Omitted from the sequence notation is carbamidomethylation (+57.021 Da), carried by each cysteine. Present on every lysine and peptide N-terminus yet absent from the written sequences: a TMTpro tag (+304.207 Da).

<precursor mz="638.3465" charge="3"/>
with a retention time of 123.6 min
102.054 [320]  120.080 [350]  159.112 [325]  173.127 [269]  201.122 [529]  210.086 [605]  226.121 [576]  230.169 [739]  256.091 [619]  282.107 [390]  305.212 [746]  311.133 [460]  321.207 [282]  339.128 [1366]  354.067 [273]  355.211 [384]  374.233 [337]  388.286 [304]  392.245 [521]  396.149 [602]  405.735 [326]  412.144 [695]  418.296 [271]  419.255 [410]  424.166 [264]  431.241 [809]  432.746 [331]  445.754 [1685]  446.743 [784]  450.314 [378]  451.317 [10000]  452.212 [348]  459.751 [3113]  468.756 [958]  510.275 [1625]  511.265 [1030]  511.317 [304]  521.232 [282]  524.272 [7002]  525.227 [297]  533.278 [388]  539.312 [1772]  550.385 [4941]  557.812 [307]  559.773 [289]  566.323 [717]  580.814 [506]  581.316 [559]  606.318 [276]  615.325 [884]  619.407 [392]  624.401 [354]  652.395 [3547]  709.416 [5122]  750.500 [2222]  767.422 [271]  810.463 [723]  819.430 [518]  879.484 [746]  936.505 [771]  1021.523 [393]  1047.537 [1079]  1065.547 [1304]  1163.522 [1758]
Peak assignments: y1 +K at 451.317, y2 +V at 550.385, y4 +LS at 750.500, b1 +S at 392.245, b2 +F at 539.312, b3 +L at 652.395, b4 +G at 709.416, b5 +T at 810.463, b8 +S(ph)GE at 1163.522, y3-H2O at 619.407, b6-H3PO4 at 879.484, b7-H3PO4 at 936.505, b8-H3PO4 at 1065.547, a2 at 511.317, a3 at 624.401, int LS-CO at 173.127, int LS at 201.122, int S(ph)GE at 354.067, imm(E) at 102.054, imm(F) at 120.080, cleaved tag at 305.212
Best hit: SFLGTS(ph)GELSVK (0.99)
Modified residues: phosphorylation on S6
Explained intensity: 52%
Bonds covered: 8 of 11
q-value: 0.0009
Observed mass: 1912.018 Da

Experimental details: Sample details: fraction: 6. Peptides were generated by digestion with trypsin. Ion dissociation was performed by HCD.